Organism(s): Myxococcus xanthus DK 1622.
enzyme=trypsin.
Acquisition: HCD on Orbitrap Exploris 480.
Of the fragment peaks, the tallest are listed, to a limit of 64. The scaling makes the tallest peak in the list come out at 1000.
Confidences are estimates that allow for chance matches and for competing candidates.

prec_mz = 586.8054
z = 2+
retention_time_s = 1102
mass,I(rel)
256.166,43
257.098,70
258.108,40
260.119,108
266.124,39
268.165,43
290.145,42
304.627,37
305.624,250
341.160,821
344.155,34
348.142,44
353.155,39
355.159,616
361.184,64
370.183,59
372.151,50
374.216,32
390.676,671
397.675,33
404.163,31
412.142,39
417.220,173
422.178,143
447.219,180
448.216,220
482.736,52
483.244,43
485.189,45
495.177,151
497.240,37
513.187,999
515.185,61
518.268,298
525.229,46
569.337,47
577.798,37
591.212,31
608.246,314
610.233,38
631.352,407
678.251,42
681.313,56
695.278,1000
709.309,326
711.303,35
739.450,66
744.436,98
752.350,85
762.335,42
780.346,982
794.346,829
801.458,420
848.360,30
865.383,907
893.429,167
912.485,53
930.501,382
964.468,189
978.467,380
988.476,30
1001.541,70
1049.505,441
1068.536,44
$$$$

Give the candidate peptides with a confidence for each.
NGAEGLLTGANR
Estimated confidence: 99%
Alternative assignments: none

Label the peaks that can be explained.
a4 344.155 | b4 372.151 | b5-NH3 412.142 | y4 417.220 | y5 518.268 | b6-NH3 525.229 | p-H2O 2+ 577.798 | y6 631.352 | y7 744.436 | y8 801.458 | y9-H2O 912.485 | y9 930.501 | y10 1001.541
Likely interfering peptide: HGASC[Carbamidomethyl]PVAIAVSC[Carbamidomethyl]SADR (3+), giving b3 266.124 | y2 290.145 | b4 353.155 | y3 361.184 | y4 448.216 | b5 513.187 | y5 608.246 | y6 695.278 | b7 709.309 | b8 780.346 | y7 794.346 | y8 865.383 | b9 893.429 | b10 964.468 | y9 978.467 | y10 1049.505